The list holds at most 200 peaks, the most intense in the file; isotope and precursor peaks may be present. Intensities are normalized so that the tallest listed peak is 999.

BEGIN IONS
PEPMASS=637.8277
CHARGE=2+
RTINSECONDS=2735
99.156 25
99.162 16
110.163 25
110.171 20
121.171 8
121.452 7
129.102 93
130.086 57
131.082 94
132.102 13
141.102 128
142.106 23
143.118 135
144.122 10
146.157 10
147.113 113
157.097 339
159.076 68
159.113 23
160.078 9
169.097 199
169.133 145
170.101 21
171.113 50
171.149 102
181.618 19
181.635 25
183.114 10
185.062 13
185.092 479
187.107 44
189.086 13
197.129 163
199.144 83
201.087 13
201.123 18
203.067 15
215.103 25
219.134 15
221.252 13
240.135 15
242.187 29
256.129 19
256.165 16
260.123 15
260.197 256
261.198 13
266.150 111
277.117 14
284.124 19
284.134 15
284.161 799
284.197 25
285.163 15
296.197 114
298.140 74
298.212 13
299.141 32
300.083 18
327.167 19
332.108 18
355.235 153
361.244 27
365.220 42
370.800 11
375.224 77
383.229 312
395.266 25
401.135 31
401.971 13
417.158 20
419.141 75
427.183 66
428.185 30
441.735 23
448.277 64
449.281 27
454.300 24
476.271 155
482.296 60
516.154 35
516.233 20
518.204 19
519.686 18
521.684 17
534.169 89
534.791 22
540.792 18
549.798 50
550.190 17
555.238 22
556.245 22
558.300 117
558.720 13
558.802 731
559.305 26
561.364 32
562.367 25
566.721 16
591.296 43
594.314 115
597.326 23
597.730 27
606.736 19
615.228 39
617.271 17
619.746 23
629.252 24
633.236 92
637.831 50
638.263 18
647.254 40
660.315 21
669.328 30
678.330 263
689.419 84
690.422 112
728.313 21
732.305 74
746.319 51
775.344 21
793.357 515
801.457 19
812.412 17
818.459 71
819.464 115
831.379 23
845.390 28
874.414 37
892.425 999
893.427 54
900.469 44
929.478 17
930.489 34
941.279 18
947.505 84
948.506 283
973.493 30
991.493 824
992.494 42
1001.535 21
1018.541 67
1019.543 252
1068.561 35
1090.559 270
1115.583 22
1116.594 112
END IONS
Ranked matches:
1) SPVVVDSDTDLK	0.99
Modifications: none; Monoisotopic mass: 1273.6402 Da; Explained intensity: 60%; Bond coverage: 11 of 11; Order taken from the database: none
Ion assignments: 147.113 is y1; 260.197 is y2; 375.224 is y3; 476.271 is y4; 591.296 is y5; 678.330 is y6; 793.357 is y7; 892.425 is y8; 991.493 is y9; 1090.559 is y10; 594.314 is y11(2+); 185.092 is b2; 284.161 is b3; 383.229 is b4; 482.296 is b5; 597.326 is b6; 129.102 is y1-18; 130.086 is y1-17; 242.187 is y2-18; 660.315 is y6-18; 775.344 is y7-18; 874.414 is y8-18; 266.150 is b3-18; 365.220 is b4-18; 157.097 is a2; 256.165 is a3; 355.235 is a4; 454.300 is a5; 637.831 is precursor(2+); 169.133 is int PV-28; 171.149 is int VV-28; 187.107 is int VD-28; 197.129 is int PV; 199.144 is int VV; 203.067 is int DS; 215.103 is int VD; 296.197 is int PVV; 298.212 is int VVV; 332.108 is int DTD; 395.266 is int PVVV; 419.141 is int DSDT; 261.198 is y2+i; 285.163 is b3+i; 893.427 is y8+i; 992.494 is y9+i

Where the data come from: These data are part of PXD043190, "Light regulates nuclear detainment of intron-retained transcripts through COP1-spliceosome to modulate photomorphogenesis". This sample is of Arabidopsis thaliana origin. Sample details: genotype: DCS1 overexpression (YFP tag); treatment: immunoprecipitation bait DCS1 (YFP tag). The proteins had been digested by trypsin. Instrument: Orbitrap Fusion; fragmentation: HCD.